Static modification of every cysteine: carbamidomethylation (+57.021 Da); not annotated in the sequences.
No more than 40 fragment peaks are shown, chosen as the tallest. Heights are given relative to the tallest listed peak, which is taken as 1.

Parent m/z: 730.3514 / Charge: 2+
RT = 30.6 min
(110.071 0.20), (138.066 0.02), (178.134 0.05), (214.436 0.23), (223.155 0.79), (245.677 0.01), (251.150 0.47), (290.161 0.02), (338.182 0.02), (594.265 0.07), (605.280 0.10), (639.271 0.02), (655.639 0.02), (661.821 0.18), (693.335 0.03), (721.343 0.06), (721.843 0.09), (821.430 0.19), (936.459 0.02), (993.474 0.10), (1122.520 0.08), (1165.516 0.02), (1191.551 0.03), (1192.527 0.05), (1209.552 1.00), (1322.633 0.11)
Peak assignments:
  1209.552 y_11
  223.155 a_2
  251.150 b_2
  110.071 Imm-H
  821.430 y_7
  661.821 y_12++
  1322.633 y_12
  605.280 y_11++
  993.474 y_9
  721.843 precursor-NH3++
  1122.520 y_10
  594.265 y_5
  721.343 precursor-H2O++
  1192.527 y_11-NH3
  1191.551 y_11-H2O
  693.335 y_6
  936.459 y_8
  639.271 b_6
  338.182 b_3
Proposed peptides:
- HISEGDKVTCTGR (99%)
Mods: only the fixed ones
Monoisotopic mass: 1458.6885 Da
Share of listed intensity explained: 91%
Neutral mass: 1458.688 Da
Residues the ladder does not order: T9-R13

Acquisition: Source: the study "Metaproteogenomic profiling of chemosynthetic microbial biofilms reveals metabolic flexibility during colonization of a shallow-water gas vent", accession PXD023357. The sample: organism: microbial mat metagenome (Epsilon- and Gammaproteobacteria); material: filamentous microbial biofilm; setting: shallow-water marine gas vent, about 3 m depth; extract: total protein, Laemmli buffer and urea, in-gel trypsin digest; method: label-free nanoLC-MS/MS, C18, Q Exactive HF, data-dependent acquisition. Digestion of the proteins employed trypsin.